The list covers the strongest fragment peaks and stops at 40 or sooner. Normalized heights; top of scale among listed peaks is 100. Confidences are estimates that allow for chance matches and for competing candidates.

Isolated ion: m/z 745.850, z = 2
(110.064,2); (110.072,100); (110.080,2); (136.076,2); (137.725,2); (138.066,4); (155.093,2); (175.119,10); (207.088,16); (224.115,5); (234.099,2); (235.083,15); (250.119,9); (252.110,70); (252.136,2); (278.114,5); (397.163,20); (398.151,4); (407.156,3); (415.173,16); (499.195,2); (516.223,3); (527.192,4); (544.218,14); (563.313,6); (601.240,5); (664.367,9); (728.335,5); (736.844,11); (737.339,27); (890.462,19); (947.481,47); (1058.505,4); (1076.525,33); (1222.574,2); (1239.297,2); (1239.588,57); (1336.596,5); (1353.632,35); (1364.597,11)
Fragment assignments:
Imm-H	110.072
b2+	252.110
y11+	1239.588
y9+	947.481
y12+	1353.632
y10+	1076.525
precursor-NH3++	737.339
b3-H2O+	397.163
y8+	890.462
b3+	415.173
b2-NH3+	235.083
b4+	544.218
precursor-H2O++	736.844
y1+	175.119
internal-NY-CO	250.119
y6+	664.367
y5+	563.313
a2+	224.115
internal-NY	278.114
y12-NH3+	1336.596
b5+	601.240
y10-H2O+	1058.505
b3-NH3+	398.151
b4-NH3+	527.192
a4+	516.223
internal-NYE	407.156
Imm-Y	136.076
b2-H2O+	234.099
Matches:
1) HNYEGPETSTSLR (99%)
Formula: C62H95N19O24; Cleavages seen: 8 of 12; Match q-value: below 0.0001; Residues whose order the peaks leave open: P6-E7, S9-L12

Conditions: The sample was sourced from Mus musculus. Proteins were digested with trypsin. Which instrument and fragmentation? Q Exactive and HCD.